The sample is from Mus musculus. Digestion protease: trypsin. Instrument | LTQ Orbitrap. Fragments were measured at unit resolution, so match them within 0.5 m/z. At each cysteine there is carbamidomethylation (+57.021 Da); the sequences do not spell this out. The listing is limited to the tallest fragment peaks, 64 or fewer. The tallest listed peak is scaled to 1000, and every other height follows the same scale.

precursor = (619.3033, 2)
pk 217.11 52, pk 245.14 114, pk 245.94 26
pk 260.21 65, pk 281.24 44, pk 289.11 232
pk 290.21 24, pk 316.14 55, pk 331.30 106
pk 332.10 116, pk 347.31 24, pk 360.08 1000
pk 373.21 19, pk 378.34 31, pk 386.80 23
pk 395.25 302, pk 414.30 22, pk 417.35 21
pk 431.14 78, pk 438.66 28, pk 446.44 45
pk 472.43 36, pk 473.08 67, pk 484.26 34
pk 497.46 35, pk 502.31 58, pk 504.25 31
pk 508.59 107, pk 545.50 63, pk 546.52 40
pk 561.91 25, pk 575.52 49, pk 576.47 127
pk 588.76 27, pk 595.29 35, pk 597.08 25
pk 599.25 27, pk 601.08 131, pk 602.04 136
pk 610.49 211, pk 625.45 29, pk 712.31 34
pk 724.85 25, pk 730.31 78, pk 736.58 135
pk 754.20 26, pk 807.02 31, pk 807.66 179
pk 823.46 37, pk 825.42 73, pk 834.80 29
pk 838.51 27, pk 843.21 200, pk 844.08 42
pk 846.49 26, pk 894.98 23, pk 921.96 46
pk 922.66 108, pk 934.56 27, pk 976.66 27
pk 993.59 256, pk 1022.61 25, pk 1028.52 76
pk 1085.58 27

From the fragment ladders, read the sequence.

A precursor at m/z 619.3033 with charge 2+ means a neutral mass of 1236.592 Da.

y ions: C-terminus first, starting mass water plus a proton (19.018):
y ion 281.24: +262.22 = a gap consistent with D + F, or D + M(+15.99), or M + M, or V + Y
y ion 395.25: +114.01 = N
y ion 508.59: +113.34 = L/I
y ion 736.58: +227.99 = a gap consistent with D + L/I, or E + V, or M + P, or N + N
y ion 807.66: +71.08 = A
y ion 922.66: +115.00 = D
y ion 993.59: +70.93 = A
Delta mass, final y ion to intact peptide (MH+): 244.01 = a gap consistent with D + E, or F + P, or L/I + M, or M(+15.99) + P

From the N-terminus, the b series, with one proton (1.007) as its origin:
b2 245.14: +244.13 = a gap consistent with D + E, or F + P, or L/I + M, or M(+15.99) + P
b3 316.14: +71.00 = A
b4 431.14: +115.00 = D
b5 502.31: +71.17 = A
b7 730.31: +228.00 = a gap consistent with D + L/I, or E + V, or M + P, or N + N
b8 843.21: +112.90 = L/I
b10 1028.52: +185.31 = a gap consistent with A + N, or G + K/Q
b11 1085.58: +57.06 = G
How far from the last b ion to MH+ minus water? 134.01 = a stretch that the mass alone does not identify

The complement of y 281.24 lies 71.15 from b 1028.52: A

Together the steps give [gap 244.13]ADA[gap 228.00]LNAG[gap 134.01], with each open stretch written as its mass. Mass does not tell L from I, so L stands for either.

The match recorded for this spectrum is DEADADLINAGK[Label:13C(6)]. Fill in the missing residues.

The gap of 244.13 is DE, calculated 244.070.
The gap of 228.00 is DL, calculated 228.111.
The gap of 134.01 is K[Label:13C(6)], calculated 134.115.
Total: 1236.593 Da calculated, 1236.592 Da from the precursor.

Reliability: high
Peak identities: 281.24 is y3; 395.25 is y4; 508.59 is y5; 736.58 is y7; 807.66 is y8; 922.66 is y9; 993.59 is y10; 245.14 is b2; 316.14 is b3; 431.14 is b4; 502.31 is b5; 730.31 is b7; 843.21 is b8; 1028.52 is b10; 1085.58 is b11; 378.34 is y4-NH3; 360.08 is y7-H2O²⁺; 976.66 is y10-NH3; 484.26 is b5-H2O; 599.25 is b6-H2O; 712.31 is b7-H2O; 825.42 is b8-H2O; 217.11 is a2; 610.49 is prec-H2O²⁺; 844.08 is b8 iso1